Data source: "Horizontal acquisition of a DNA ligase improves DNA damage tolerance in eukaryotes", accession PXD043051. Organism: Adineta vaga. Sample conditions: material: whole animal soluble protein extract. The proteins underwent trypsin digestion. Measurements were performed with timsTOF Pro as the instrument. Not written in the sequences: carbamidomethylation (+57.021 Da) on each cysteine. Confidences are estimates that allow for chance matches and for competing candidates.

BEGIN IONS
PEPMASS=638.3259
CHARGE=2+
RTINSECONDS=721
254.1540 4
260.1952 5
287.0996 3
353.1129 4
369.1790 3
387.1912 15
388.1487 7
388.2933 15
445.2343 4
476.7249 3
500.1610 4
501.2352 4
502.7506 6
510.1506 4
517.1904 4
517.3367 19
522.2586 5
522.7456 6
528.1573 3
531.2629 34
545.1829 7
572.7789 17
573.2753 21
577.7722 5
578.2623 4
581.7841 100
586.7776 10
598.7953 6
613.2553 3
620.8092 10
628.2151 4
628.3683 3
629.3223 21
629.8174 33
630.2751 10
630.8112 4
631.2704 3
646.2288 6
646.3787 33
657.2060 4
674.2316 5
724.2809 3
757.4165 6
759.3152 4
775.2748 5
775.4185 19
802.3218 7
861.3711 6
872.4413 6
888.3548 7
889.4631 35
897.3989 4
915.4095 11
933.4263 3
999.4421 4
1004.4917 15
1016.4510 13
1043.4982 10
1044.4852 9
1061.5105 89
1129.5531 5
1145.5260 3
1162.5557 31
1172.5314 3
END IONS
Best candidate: LTGN(deam)NEEEKLK
Certainty: high
PTMs: deamidation on N4
Chemical formula: C53H90N14O22
Matched intensity: 82%
Backbone bonds with an ion: 10 of 10
Order not fixed by the main ion series: none
Ion assignments: y2 = 260.1952, y3 = 388.2933, y4 = 517.3367, y5 = 646.3787, y6 = 775.4185, y7 = 889.4631, y7 2+ = 445.2343, y8 = 1004.4917, y8 2+ = 502.7506, y9 = 1061.5105, y9 2+ = 531.2629, y10 = 1162.5557, y10 2+ = 581.7841, b4 = 387.1912, b5 = 501.2352, b6 = 630.2751, b7 = 759.3152, b8 = 888.3548, b9 = 1016.4510, b10 = 1129.5531, y5-H2O = 628.3683, y6-H2O = 757.4165, y7-NH3 = 872.4413, y9-H2O = 1043.4982, y9-NH3 = 1044.4852, y9-H2O 2+ = 522.2586, y9-NH3 2+ = 522.7456, y10-NH3 = 1145.5260, y10-H2O 2+ = 572.7789, y10-NH3 2+ = 573.2753, b3-H2O = 254.1540, b4-H2O = 369.1790, b6-NH3 = 613.2553, b9-NH3 = 999.4421, precursor-H2O 2+ = 629.3223, precursor-NH3 2+ = 629.8174, internal GN(deam)N = 287.0996, internal TGN(deam)N = 388.1487